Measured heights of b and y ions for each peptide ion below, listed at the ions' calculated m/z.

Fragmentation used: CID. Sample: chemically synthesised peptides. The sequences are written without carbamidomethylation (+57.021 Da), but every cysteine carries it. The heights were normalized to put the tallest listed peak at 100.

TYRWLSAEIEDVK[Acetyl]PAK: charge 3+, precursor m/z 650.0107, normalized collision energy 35
218.1499 : 2 (y2)
243.1577 : 4 (y4²⁺)
292.6920 : 1 (y5²⁺)
304.1530 : 1 (b4²⁺)
315.2027 : 45 (y3)
350.2054 : 2 (y6²⁺)
360.6950 : 3 (b5²⁺)
404.2110 : 7 (b6²⁺)
414.7267 : 6 (y7²⁺)
421.2194 : 2 (b3)
439.7296 : 2 (b7²⁺)
471.2687 : 15 (y8²⁺)
485.3082 : 35 (y4)
504.2509 : 21 (b8²⁺)
535.7900 : 21 (y9²⁺)
560.7929 : 41 (b9²⁺)
571.3086 : 8 (y10²⁺)
584.3766 : 28 (y5)
607.2987 : 13 (b4)
614.8246 : 15 (y11²⁺)
625.3142 : 60 (b10²⁺)
671.3666 : 5 (y12²⁺)
682.8277 : 12 (b11²⁺)
699.4036 : 35 (y6)
720.3828 : 14 (b5)
732.3619 : 29 (b12²⁺)
764.4063 : 6 (y13²⁺)
807.4148 : 7 (b6)
817.4147 : 100 (b13²⁺)
828.4462 : 47 (y7)
842.4568 : 5 (y14²⁺)
865.9410 : 3 (b14²⁺)
878.4519 : 7 (b7)
901.4596 : 43 (b15²⁺)
941.5302 : 9 (y8)
1007.4945 : 19 (b8)
1070.5729 : 7 (y9)
1120.5786 : 7 (b9)
1141.6100 : 1 (y10)
1364.6481 : 2 (b11)

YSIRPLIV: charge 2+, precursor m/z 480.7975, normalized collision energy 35
231.1703 : 5 (y2)
251.1026 : 5 (b2)
365.7159 : 2 (b6²⁺)
422.2580 : 100 (b7²⁺)
441.3072 : 12 (y4)
520.2878 : 13 (b4)
597.4083 : 5 (y5)
710.4923 : 12 (y6)
730.4246 : 14 (b6)
797.5244 : 2 (y7)
843.5087 : 40 (b7)

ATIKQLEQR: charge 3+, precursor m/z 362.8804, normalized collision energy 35
173.0921 : 16 (b2)
175.1190 : 5 (y1)
271.6685 : 2 (b5²⁺)
273.1557 : 2 (y4²⁺)
286.1761 : 1 (b3)
303.1775 : 10 (y2)
328.2105 : 5 (b6²⁺)
337.1850 : 4 (y5²⁺)
392.7318 : 5 (b7²⁺)
401.2325 : 22 (y6²⁺)
414.2711 : 3 (b4)
432.2201 : 9 (y3)
456.7611 : 2 (b8²⁺)
457.7745 : 100 (y7²⁺)
508.2984 : 17 (y8²⁺)
542.3297 : 3 (b5)
545.3042 : 2 (y4)
655.4138 : 1 (b6)
673.3628 : 1 (y5)

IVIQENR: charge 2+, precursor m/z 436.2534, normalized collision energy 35
175.1190 : 6 (y1)
213.1598 : 37 (b2)
289.1619 : 5 (y2)
326.2438 : 7 (b3)
330.1772 : 28 (y5²⁺)
379.7114 : 1 (y6²⁺)
418.2045 : 12 (y3)
454.3024 : 3 (b4)
546.2631 : 26 (y4)
583.3450 : 3 (b5)
659.3471 : 100 (y5)
758.4155 : 4 (y6)

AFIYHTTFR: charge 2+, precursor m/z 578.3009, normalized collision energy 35
175.1190 : 2 (y1)
219.1128 : 28 (b2)
322.1874 : 21 (y2)
331.1745 : 20 (y5²⁺)
332.1969 : 27 (b3)
412.7061 : 32 (y6²⁺)
423.2350 : 15 (y3)
469.2481 : 80 (y7²⁺)
495.2602 : 5 (b4)
524.2827 : 54 (y4)
542.7823 : 22 (y8²⁺)
632.3191 : 19 (b5)
661.3416 : 85 (y5)
733.3668 : 8 (b6)
824.4050 : 100 (y6)
834.4145 : 3 (b7)
937.4890 : 33 (y7)
981.4828 : 3 (b8)

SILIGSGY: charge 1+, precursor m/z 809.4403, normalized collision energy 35
239.1026 : 2 (y2)
314.2074 : 33 (b3)
326.1347 : 4 (y3)
383.1561 : 5 (y4)
427.2915 : 31 (b4)
484.3130 : 20 (b5)
496.2402 : 73 (y5)
571.3450 : 38 (b6)
609.3243 : 60 (y6)
628.3665 : 100 (b7)

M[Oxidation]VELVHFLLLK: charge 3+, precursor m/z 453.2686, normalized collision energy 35
147.1128 : 2 (y1)
247.1111 : 7 (b2)
260.1969 : 2 (y2)
317.2203 : 2 (y5²⁺)
363.1862 : 6 (b6²⁺)
373.2809 : 5 (y3)
376.1537 : 3 (b3)
385.7498 : 16 (y6²⁺)
435.2840 : 17 (y7²⁺)
436.7204 : 2 (b7²⁺)
486.3650 : 4 (y4)
489.2378 : 2 (b4)
491.8260 : 21 (y8²⁺)
493.2624 : 2 (b8²⁺)
549.8044 : 3 (b9²⁺)
556.3474 : 100 (y9²⁺)
588.3062 : 3 (b5)
606.3465 : 14 (b10²⁺)
633.4334 : 14 (y5)
770.4923 : 3 (y6)
1098.6016 : 1 (b9)

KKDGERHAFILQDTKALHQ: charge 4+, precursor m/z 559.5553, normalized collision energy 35
257.1972 : 2 (b2)
284.1353 : 4 (y2)
298.6794 : 2 (y5²⁺)
349.2032 : 41 (y6²⁺)
357.6983 : 3 (b6²⁺)
372.2242 : 2 (b3)
389.5558 : 2 (y10³⁺)
394.8841 : 2 (b10³⁺)
397.2194 : 2 (y3)
406.7167 : 2 (y7²⁺)
426.2278 : 2 (b7²⁺)
429.2456 : 1 (b4)
432.5788 : 5 (b11³⁺)
438.5786 : 2 (y11³⁺)
461.7463 : 6 (b8²⁺)
468.2565 : 12 (y4)
470.7460 : 4 (y8²⁺)
475.2650 : 5 (b12³⁺)
507.9439 : 6 (y13³⁺)
513.6073 : 8 (b13³⁺)
527.2880 : 10 (y9²⁺)
535.2805 : 9 (b9²⁺)
547.2899 : 20 (b14³⁺)
583.8300 : 6 (y10²⁺)
589.9882 : 2 (b15³⁺)
591.8226 : 20 (b10²⁺)
596.3515 : 6 (y5)
613.6672 : 3 (b16³⁺)
621.9990 : 19 (y16³⁺)
648.3646 : 25 (b11²⁺)
651.3619 : 10 (b17³⁺)
657.3643 : 11 (y11²⁺)
660.3413 : 15 (y17³⁺)
692.8828 : 6 (y12²⁺)
697.0482 : 32 (b18³⁺)
697.3992 : 100 (y6)
703.0396 : 85 (y18³⁺)
712.3939 : 11 (b12²⁺)
714.3893 : 3 (b6)
761.4122 : 24 (y13²⁺)
769.9073 : 77 (b13²⁺)
812.4261 : 6 (y7)
820.4312 : 3 (b14²⁺)
932.4948 : 1 (y16²⁺)
940.4847 : 2 (y8)
1053.5687 : 1 (y9)

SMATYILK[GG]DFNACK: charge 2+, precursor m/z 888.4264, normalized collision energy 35
290.1169 : 5 (b3)
307.1435 : 10 (y2)
378.1806 : 15 (y3)
391.1646 : 3 (b4)
492.2235 : 20 (y4)
554.2279 : 8 (b5)
555.2740 : 5 (y8²⁺)
611.8161 : 6 (y9²⁺)
639.2919 : 40 (y5)
642.8183 : 1 (b10²⁺)
667.3120 : 14 (b6)
693.3477 : 11 (y10²⁺)
699.8397 : 2 (b11²⁺)
735.3583 : 6 (b12²⁺)
743.8716 : 27 (y11²⁺)
754.3188 : 82 (y6)
779.3901 : 22 (y12²⁺)
780.3961 : 11 (b7)
815.3736 : 3 (b13²⁺)
844.9104 : 2 (y13²⁺)
996.4567 : 94 (y7)
1022.5339 : 27 (b8)
1109.5408 : 100 (y8)
1137.5609 : 15 (b9)
1222.6249 : 55 (y9)
1284.6293 : 13 (b10)
1385.6882 : 21 (y10)
1398.6722 : 9 (b11)
1469.7094 : 12 (b12)
1486.7358 : 4 (y11)
1557.7729 : 3 (y12)
1629.7400 : 7 (b13)

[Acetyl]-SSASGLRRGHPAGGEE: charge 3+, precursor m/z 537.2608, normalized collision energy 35
288.1190 : 1 (b3)
391.1460 : 4 (y4)
429.2330 : 1 (b8²⁺)
462.1831 : 2 (y5)
526.2732 : 30 (b10²⁺)
559.2358 : 16 (y6)
574.7996 : 3 (b11²⁺)
610.3182 : 35 (b12²⁺)
618.3156 : 5 (y12²⁺)
638.8289 : 15 (b13²⁺)
661.8316 : 15 (y13²⁺)
667.3396 : 24 (b14²⁺)
697.3502 : 9 (y14²⁺)
731.8609 : 100 (b15²⁺)
740.8662 : 38 (y15²⁺)